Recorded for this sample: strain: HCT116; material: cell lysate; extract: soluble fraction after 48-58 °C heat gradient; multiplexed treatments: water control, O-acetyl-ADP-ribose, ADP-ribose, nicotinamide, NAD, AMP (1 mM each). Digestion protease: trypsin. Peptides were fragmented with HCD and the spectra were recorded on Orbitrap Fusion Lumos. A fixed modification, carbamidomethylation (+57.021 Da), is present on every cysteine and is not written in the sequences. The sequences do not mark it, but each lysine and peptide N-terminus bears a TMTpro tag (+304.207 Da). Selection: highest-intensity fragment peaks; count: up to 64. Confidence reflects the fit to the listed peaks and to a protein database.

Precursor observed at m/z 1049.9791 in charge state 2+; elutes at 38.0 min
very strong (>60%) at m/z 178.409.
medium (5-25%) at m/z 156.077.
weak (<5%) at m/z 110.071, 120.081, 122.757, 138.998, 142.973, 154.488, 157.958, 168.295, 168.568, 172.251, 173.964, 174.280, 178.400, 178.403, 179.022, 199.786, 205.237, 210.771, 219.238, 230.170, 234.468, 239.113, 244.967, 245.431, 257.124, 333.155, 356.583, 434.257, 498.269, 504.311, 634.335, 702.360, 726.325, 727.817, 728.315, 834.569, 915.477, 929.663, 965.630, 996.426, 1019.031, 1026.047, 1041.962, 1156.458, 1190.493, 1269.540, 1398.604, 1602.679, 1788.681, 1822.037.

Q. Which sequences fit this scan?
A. EAESCDCLQGFQLTH
Estimated confidence: 99%

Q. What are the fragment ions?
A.
ion	m/z
Imm-H	110.071
Imm-F	120.081
y(1)	156.077
y(2)-H2O	239.113
y(2)	257.124
b(1)	434.257
y(4)	498.269
b(3)	634.335
y(6)	702.360
b(6)	996.426
b(7)	1156.458
b(8)	1269.540